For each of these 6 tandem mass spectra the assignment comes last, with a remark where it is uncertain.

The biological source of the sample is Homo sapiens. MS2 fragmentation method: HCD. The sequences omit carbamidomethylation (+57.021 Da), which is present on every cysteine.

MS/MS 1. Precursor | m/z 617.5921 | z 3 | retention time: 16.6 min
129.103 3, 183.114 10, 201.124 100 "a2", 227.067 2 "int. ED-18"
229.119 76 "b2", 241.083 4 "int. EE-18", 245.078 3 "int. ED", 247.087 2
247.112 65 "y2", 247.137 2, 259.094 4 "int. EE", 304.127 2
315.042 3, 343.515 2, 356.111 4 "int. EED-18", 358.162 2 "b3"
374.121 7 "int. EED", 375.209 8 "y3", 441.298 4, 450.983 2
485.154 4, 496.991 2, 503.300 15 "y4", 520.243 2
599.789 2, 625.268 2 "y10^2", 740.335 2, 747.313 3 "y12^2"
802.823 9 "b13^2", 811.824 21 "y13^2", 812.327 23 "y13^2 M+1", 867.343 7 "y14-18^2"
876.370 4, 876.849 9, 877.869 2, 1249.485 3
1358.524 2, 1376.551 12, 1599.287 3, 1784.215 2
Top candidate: VEEDEEEDEEDKKPM
Posterior probability: 90%
Formula: C74H115N17O36S
Taxon: Homo sapiens

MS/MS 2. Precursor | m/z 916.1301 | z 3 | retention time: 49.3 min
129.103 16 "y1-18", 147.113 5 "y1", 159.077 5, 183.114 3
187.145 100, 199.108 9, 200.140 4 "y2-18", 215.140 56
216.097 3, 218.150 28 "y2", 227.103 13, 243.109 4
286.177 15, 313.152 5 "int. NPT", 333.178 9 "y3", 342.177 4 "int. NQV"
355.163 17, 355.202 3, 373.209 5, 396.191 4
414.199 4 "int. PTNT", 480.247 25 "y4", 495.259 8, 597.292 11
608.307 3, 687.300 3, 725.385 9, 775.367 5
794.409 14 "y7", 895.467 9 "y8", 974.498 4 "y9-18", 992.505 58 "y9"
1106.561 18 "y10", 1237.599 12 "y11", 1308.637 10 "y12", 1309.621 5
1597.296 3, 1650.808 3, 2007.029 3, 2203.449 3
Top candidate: [Acetyl]-TERLIGDAAKNQVAMNPTNTVFDAK
Posterior probability: 90%
Formula: C117H192N34O40S
Taxon: Homo sapiens

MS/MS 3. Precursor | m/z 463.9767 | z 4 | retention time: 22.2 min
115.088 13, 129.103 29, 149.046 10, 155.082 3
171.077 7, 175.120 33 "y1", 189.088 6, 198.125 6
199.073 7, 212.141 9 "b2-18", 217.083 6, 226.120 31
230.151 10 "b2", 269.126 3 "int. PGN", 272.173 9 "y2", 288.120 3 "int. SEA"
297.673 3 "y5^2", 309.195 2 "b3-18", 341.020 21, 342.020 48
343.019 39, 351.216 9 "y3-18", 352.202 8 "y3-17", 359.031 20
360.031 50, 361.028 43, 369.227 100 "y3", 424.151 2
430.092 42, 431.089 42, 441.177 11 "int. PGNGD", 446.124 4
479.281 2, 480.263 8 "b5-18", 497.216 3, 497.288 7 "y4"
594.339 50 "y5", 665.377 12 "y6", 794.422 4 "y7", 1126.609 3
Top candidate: KTPGNGDGGSTSEAPQPPR
Posterior probability: 90%
Formula: C75H121N25O30
Taxon: Homo sapiens

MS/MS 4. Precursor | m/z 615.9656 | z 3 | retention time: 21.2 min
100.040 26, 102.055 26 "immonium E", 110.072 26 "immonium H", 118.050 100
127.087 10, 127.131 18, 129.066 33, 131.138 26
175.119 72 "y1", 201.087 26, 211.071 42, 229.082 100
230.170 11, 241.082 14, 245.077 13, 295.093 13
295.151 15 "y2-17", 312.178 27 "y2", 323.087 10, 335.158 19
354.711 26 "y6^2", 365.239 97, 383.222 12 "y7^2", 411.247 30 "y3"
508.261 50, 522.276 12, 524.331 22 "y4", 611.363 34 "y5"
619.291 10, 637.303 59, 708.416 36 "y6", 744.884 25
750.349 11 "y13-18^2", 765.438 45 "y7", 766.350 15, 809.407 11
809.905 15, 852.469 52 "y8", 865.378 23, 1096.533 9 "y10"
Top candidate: ISKQ[Deamidated]EYDESGPSIVHR
Posterior probability: 65%
Other possibilities: ISKQEYDESGPSIVHR at M+1 (confidence 25%)

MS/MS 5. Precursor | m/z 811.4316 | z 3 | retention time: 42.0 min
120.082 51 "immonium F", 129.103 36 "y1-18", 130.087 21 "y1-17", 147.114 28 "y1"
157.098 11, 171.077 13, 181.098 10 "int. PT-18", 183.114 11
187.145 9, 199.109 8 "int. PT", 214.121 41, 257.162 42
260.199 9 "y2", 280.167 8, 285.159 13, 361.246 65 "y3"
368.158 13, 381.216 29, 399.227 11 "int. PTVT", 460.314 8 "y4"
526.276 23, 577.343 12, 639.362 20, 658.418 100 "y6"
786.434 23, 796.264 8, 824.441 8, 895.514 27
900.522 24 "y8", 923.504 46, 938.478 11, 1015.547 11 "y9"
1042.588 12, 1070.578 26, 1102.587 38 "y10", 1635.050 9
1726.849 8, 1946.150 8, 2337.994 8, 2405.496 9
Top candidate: [Acetyl]-VPTKKSQIFSTASDNQPTVTIK
Posterior probability: 90%
Formula: C107H178N28O36
Taxon: Homo sapiens

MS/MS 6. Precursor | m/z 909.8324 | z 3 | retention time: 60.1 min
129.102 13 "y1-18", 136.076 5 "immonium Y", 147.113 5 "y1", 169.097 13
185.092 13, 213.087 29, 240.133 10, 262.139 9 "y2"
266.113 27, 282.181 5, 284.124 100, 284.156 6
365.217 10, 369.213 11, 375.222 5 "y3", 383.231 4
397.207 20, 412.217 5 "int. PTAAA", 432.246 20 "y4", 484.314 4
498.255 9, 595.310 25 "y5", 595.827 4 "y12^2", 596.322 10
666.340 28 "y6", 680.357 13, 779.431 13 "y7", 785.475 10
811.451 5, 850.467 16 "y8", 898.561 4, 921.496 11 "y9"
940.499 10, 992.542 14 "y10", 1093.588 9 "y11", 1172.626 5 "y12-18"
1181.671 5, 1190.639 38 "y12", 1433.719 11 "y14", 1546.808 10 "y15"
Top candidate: [Carbamyl]-GTITGLNVLRIINEPTAAAIAYGLDK
Posterior probability: 90%
Formula: C121H203N33O38
Taxon: Homo sapiens